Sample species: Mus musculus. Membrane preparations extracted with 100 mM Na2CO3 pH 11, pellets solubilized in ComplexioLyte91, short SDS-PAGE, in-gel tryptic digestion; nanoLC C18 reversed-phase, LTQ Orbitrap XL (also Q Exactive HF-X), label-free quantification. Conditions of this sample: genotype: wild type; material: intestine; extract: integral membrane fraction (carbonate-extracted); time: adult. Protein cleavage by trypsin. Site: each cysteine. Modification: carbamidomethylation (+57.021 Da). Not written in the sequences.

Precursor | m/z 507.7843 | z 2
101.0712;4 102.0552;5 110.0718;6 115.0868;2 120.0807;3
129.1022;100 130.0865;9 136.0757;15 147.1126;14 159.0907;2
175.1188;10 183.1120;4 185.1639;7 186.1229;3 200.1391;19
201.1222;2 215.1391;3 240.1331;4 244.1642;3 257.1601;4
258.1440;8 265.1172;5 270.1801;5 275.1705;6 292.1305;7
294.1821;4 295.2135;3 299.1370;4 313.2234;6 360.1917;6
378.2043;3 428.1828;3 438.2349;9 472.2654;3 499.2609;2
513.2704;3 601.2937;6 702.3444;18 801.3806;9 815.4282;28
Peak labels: 147.1126 (y(1)+); 275.1705 (y(2)+); 438.2349 (y(3)+); 601.2937 (y(4)+); 702.3444 (y(5)+); 815.4282 (y(6)+); 472.2654 (y(7)++); 200.1391 (b(2)+); 313.2234 (b(3)+); 129.1022 (y(1)-H2O+); 130.0865 (y(1)-NH3+); 257.1601 (y(2)-H2O+); 258.1440 (y(2)-NH3+); 183.1120 (b(2)-NH3+); 295.2135 (b(3)-H2O+); 215.1391 (int. IT); 265.1172 (int. TY); 292.1305 (int. YQ); 360.1917 (int. ITY-H2O); 378.2043 (int. ITY); 428.1828 (int. TYY); 101.0712 (imm(Q)); 136.0757 (imm(Y))
Peptide: AKITYYQK
Match probability: 0.99
Formula: C48H75N11O13
Monoisotopic mass: 1013.5546 Da
Error: -0.5 ppm
Intensity explained: 79%
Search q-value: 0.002
Residues whose order the peaks leave open: none